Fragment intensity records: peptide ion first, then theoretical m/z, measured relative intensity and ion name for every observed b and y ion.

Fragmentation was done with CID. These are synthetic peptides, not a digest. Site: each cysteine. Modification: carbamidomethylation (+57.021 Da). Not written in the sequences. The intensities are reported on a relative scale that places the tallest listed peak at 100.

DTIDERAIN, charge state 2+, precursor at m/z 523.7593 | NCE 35
217.082: 9 <b2>
246.145: 6 <y2>
317.182: 3 <y3>
330.166: 4 <b3>
359.180: 1 <y6 2+>
401.190: 4 <b7 2+>
415.722: 33 <y7 2+>
445.193: 8 <b4>
457.733: 18 <b8 2+>
466.246: 2 <y8 2+>
473.283: 10 <y4>
574.235: 4 <b5>
602.326: 13 <y5>
717.353: 50 <y6>
730.337: 5 <b6>
801.374: 16 <b7>
830.437: 21 <y7>
914.458: 100 <b8>

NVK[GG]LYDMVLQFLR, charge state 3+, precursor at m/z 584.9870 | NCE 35
175.119: 2 <y1>
214.119: 8 <b2>
282.169: 2 <y4 2+>
288.203: 9 <y2>
338.711: 16 <y5 2+>
388.245: 4 <y6 2+>
435.271: 28 <y3>
453.765: 5 <y7 2+>
456.257: 6 <b3>
489.739: 7 <b7 2+>
511.279: 3 <y8 2+>
539.273: 24 <b8 2+>
563.330: 47 <y4>
569.341: 7 <b4>
595.816: 6 <b9 2+>
649.352: 6 <y10 2+>
659.845: 9 <b10 2+>
676.414: 53 <y5>
732.404: 5 <b5>
733.379: 14 <b11 2+>
770.421: 100 <y11 2+>
775.482: 9 <y6>
789.921: 7 <b12 2+>
819.955: 1 <y12 2+>
847.431: 3 <b6>
906.523: 1 <y7>
978.471: 8 <b7>
1021.550: 1 <y8>
1077.540: 10 <b8>
1190.624: 1 <b9>

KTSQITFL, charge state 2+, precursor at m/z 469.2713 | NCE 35
230.150: 5 <b2>
279.170: 87 <y2>
317.182: 3 <b3>
330.190: 2 <b6 2+>
380.218: 56 <y3>
403.724: 16 <b7 2+>
445.241: 21 <b4>
493.302: 20 <y4>
558.325: 85 <b5>
621.361: 3 <y5>
659.372: 99 <b6>
708.393: 6 <y6>
806.441: 100 <b7>

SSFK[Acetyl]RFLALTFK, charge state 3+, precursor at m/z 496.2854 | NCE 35
147.113: 3 <y1>
175.071: 6 <b2>
290.179: 1 <y5 2+>
294.181: 2 <y2>
322.140: 2 <b3>
324.677: 4 <b5 2+>
395.229: 6 <y3>
398.211: 6 <b6 2+>
454.753: 22 <b7 2+>
490.272: 67 <b8 2+>
508.313: 9 <y4>
546.814: 3 <b9 2+>
579.350: 40 <y5>
583.358: 47 <y9 2+>
597.338: 3 <b10 2+>
648.346: 4 <b5>
656.892: 100 <y10 2+>
670.872: 3 <b11 2+>
692.434: 8 <y6>
700.408: 17 <y11 2+>
795.415: 1 <b6>
839.503: 3 <y7>

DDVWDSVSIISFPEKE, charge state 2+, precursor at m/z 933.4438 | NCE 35
276.155: 4 <y2>
330.130: 3 <b3>
405.198: 2 <y3>
502.251: 100 <y4>
516.209: 6 <b4>
618.330: 2 <y11 2+>
631.236: 8 <b5>
649.319: 50 <y5>
675.843: 2 <y12 2+>
718.268: 10 <b6>
736.351: 95 <y6>
768.883: 21 <y13 2+>
817.336: 22 <b7>
818.417: 15 <y14 2+>
849.435: 47 <y7>
859.917: 30 <b15 2+>
875.930: 7 <y15 2+>
904.368: 16 <b8>
962.519: 15 <y8>
1017.452: 12 <b9>
1049.551: 64 <y9>
1130.536: 48 <b10>
1148.620: 11 <y10>
1217.568: 22 <b11>
1235.652: 16 <y11>
1350.679: 16 <y12>
1364.637: 12 <b12>
1536.758: 7 <y13>
1590.732: 3 <b14>

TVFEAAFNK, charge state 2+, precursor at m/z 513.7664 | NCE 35
201.123: 24 <b2>
261.156: 2 <y2>
348.192: 5 <b3>
408.224: 5 <y3>
413.708: 23 <y7 2+>
477.234: 5 <b4>
479.261: 7 <y4>
548.271: 3 <b5>
550.298: 9 <y5>
619.309: 5 <b6>
679.341: 10 <y6>
766.377: 2 <b7>
826.409: 100 <y7>
880.420: 2 <b8>

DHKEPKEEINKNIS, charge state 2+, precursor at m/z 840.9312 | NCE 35
253.093: 4 <b2>
381.188: 3 <b3>
461.272: 2 <y4>
510.231: 13 <b4>
553.777: 4 <b9 2+>
575.315: 4 <y5>
607.283: 1 <b5>
610.799: 2 <b10 2+>
650.841: 1 <y11 2+>
674.846: 11 <b11 2+>
688.399: 2 <y6>
714.888: 5 <y12 2+>
731.868: 8 <b12 2+>
735.378: 9 <b6>
783.418: 100 <y13 2+>
788.410: 72 <b13 2+>
817.441: 5 <y7>
864.421: 2 <b7>
946.484: 2 <y8>
993.464: 3 <b8>
1106.548: 4 <b9>
1171.632: 21 <y10>
1220.591: 2 <b10>
1300.674: 8 <y11>
1348.686: 2 <b11>
1428.769: 3 <y12>

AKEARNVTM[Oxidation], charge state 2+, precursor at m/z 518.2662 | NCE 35
166.053: 6 <y1>
200.139: 20 <b2>
267.101: 21 <y2>
329.182: 15 <b3>
335.685: 3 <b6 2+>
366.169: 4 <y3>
385.219: 7 <b7 2+>
400.219: 10 <b4>
418.700: 8 <y7 2+>
435.743: 50 <b8 2+>
480.212: 8 <y4>
482.748: 21 <y8 2+>
556.320: 6 <b5>
636.313: 14 <y5>
670.363: 5 <b6>
707.350: 41 <y6>
769.432: 59 <b7>
836.393: 100 <y7>
870.479: 22 <b8>

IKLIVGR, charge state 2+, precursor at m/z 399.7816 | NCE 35
175.119: 3 <y1>
232.140: 3 <y2>
242.186: 26 <b2>
331.209: 10 <y3>
343.240: 19 <y6 2+>
355.270: 9 <b3>
444.293: 23 <y4>
468.354: 3 <b4>
557.377: 100 <y5>
567.423: 2 <b5>
685.472: 2 <y6>

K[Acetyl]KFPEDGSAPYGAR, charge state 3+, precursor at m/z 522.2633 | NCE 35
233.624: 2 <y4 2+>
282.150: 41 <y5 2+>
299.208: 1 <b2>
303.178: 6 <y3>
317.669: 9 <y6 2+>
336.689: 3 <b5 2+>
361.185: 1 <y7 2+>
389.696: 1 <y8 2+>
394.203: 8 <b6 2+>
422.714: 4 <b7 2+>
446.276: 2 <b3>
447.209: 4 <y9 2+>
466.241: 25 <y4>
501.748: 79 <b9 2+>
511.731: 2 <y10 2+>
550.275: 2 <b10 2+>
560.257: 1 <y11 2+>
563.294: 100 <y5>
631.806: 5 <b11 2+>
633.791: 2 <y12 2+>
634.331: 11 <y6>
672.372: 4 <b5>
695.836: 1 <b13 2+>
721.363: 3 <y7>
778.384: 3 <y8>
787.398: 3 <b6>
844.420: 2 <b7>
893.411: 2 <y9>
931.452: 4 <b8>
1002.489: 12 <b9>

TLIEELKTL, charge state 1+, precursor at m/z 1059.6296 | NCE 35
328.223: 2 <b3>
361.245: 2 <y3>
457.266: 5 <b4>
474.329: 4 <y4>
586.308: 19 <b5>
603.371: 3 <y5>
699.392: 40 <b6>
732.414: 5 <y6>
827.487: 16 <b7>
845.498: 4 <y7>
928.535: 100 <b8>

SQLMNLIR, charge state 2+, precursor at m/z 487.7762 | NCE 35
175.119: 8 <y1>
216.098: 46 <b2>
288.203: 12 <y2>
329.182: 22 <b3>
380.231: 2 <y6 2+>
401.287: 5 <y3>
444.260: 4 <y7 2+>
460.222: 13 <b4>
515.330: 20 <y4>
574.265: 2 <b5>
646.370: 51 <y5>
687.349: 7 <b6>
759.455: 100 <y6>
800.433: 6 <b7>

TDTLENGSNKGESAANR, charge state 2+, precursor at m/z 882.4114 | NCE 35
289.162: 2 <y2>
318.130: 4 <b3>
360.199: 6 <y3>
416.717: 1 <y8 2+>
431.214: 8 <b4>
518.268: 34 <y5>
560.256: 5 <b5>
602.787: 14 <y12 2+>
647.311: 10 <y6>
667.308: 9 <y13 2+>
674.299: 3 <b6>
704.332: 67 <y7>
723.850: 11 <y14 2+>
731.321: 3 <b7>
774.374: 100 <y15 2+>
818.353: 4 <b8>
831.888: 4 <y16 2+>
832.427: 19 <y8>
932.396: 3 <b9>
946.470: 17 <y9>
1033.502: 15 <y10>
1060.491: 5 <b10>
1090.524: 32 <y11>
1117.512: 5 <b11>
1204.567: 40 <y12>
1246.555: 17 <b12>
1333.587: 18 <b13>
1404.624: 2 <b14>
1446.693: 2 <y14>
1589.704: 4 <b16>